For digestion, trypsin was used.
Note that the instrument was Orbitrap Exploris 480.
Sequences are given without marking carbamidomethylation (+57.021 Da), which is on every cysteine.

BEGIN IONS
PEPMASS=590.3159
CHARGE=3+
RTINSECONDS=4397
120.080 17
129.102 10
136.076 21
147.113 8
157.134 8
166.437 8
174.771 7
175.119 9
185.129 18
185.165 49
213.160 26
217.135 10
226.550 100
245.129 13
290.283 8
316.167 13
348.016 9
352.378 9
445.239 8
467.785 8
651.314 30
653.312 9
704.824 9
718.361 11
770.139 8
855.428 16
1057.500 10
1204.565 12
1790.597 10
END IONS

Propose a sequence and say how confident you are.
VLLAAPFAMHSWNGVR
ID confidence: confident, 99%
Next best: nothing close

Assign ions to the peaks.
imm F 120.080
int LA-28 157.134
y1 175.119
int LA 185.129
a2 185.165
b2 213.160
int PF-28 217.135
int PF 245.129
y5^2 316.167
y11^2 651.314
y6 718.361
y7 855.428
y9 1057.500
y10 1204.565